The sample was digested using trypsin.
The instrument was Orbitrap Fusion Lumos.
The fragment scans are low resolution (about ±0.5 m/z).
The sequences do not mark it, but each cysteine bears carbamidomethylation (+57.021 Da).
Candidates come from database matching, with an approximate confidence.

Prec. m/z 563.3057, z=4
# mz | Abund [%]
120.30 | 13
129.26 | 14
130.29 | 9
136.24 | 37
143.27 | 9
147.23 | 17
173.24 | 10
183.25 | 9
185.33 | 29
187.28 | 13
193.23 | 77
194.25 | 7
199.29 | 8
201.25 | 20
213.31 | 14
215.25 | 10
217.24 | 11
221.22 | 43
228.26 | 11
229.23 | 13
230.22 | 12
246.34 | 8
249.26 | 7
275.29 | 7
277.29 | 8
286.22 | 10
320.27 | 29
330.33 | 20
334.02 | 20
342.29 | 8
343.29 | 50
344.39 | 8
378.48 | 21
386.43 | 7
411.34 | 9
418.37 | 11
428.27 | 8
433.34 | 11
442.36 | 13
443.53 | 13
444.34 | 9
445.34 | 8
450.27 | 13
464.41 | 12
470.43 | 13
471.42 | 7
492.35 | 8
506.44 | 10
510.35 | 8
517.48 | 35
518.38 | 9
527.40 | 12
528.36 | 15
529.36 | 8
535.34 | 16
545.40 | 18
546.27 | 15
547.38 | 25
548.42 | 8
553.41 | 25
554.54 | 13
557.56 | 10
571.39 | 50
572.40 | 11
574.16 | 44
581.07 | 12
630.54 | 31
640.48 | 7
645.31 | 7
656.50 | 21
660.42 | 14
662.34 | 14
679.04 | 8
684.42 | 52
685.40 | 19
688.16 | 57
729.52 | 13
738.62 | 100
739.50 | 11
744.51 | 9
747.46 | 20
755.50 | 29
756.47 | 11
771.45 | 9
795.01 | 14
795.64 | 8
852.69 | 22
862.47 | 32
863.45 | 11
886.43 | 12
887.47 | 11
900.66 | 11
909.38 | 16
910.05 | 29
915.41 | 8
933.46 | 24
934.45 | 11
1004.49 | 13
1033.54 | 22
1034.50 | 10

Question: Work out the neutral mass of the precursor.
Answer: With 1.00728 as the proton mass, (m/z − 1.00728) × 4 = 2249.194 Da.

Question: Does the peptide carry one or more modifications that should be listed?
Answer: Nope.

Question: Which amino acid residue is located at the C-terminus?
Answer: K (lysine).

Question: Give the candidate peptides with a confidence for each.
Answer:
1. GYVLNDITDLLFDDKGKPVK | 99%

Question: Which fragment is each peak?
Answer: imm. Y at 136.24, y1 at 147.23, a2 at 193.23, b2 at 221.22, y2-H2O at 228.26, y2-NH3 at 229.23, y2 at 246.34, b3 at 320.27, y3 at 343.29, y7^2 at 386.43, b4 at 433.34, y5-H2O at 510.35, y9^2 at 517.48, y5 at 528.36, b5 at 547.38, b5 13C at 548.42, y10^2 at 574.16, y11^2 at 630.54, b6-NH3 at 645.31, y6 at 656.50, b6 at 662.34, y12-H2O^2 at 679.04, y12^2 at 688.16, y13^2 at 738.62, a7 at 747.46, y7 at 771.45, y14^2 at 795.01, y15^2 at 852.69, y9 at 1033.54, y9 13C at 1034.50

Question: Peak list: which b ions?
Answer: b2, b3, b4, b5 and b6.